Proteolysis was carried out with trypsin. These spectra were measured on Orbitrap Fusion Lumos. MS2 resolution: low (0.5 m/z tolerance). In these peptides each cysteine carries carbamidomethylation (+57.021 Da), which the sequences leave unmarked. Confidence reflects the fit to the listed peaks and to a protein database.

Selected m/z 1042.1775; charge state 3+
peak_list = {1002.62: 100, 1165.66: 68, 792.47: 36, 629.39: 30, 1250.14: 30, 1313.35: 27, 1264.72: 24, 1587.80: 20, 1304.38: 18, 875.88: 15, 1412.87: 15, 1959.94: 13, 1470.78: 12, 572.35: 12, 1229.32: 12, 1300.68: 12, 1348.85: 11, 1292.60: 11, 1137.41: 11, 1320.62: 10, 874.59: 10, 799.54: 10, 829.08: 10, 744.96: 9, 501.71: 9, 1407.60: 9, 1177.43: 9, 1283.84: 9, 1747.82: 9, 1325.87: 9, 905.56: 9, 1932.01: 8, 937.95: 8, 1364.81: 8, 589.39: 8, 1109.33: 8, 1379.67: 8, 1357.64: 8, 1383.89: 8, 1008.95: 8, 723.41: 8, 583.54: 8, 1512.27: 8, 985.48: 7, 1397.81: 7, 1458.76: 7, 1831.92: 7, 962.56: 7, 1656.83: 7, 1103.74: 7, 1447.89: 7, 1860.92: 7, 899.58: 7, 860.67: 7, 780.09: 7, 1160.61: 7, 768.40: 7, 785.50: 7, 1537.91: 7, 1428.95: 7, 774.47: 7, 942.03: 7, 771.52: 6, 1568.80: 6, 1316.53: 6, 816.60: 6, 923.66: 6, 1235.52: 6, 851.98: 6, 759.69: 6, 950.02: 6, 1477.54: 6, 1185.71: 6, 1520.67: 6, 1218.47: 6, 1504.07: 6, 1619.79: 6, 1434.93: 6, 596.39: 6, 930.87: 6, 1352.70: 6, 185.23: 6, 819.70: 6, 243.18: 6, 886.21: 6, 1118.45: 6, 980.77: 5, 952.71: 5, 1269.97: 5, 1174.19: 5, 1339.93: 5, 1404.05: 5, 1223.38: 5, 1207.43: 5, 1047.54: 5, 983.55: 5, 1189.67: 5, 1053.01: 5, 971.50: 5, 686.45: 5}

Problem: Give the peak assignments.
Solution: [(572.35, "y(6)"), (629.39, "y(7) +G"), (792.47, "y(8) +Y"), (905.56, "y(9) +I"), (1002.62, "y(10) +P"), (501.71, "y(10)++"), (1165.66, "y(11) +Y"), (583.54, "y(11)++"), (1264.72, "y(12) +V"), (1537.91, "y(14) +CL"), (1177.43, "y(21)++"), (1292.60, "y(23)++ +DD"), (771.52, "b(7)"), (1185.71, "b(10) +ERE"), (1300.68, "b(11) +D"), (1357.64, "b(12) +G"), (1458.76, "b(13) +T"), (1587.80, "b(14) +E"), (1747.82, "b(15) +C"), (874.59, "b(15)++"), (1860.92, "b(16) +L"), (930.87, "b(16)++"), (1959.94, "b(17) +V"), (1325.87, "b(23)++"), (774.47, "y(8)-H2O"), (1283.84, "y(23)-H2O++"), (1053.01, "b(18)-H2O++"), (185.23, "a(2)")]

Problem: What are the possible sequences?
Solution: VLQSIDDEREDGTECLVYPIYGPTGIGK
Estimated confidence: very high
Other candidates: none in contention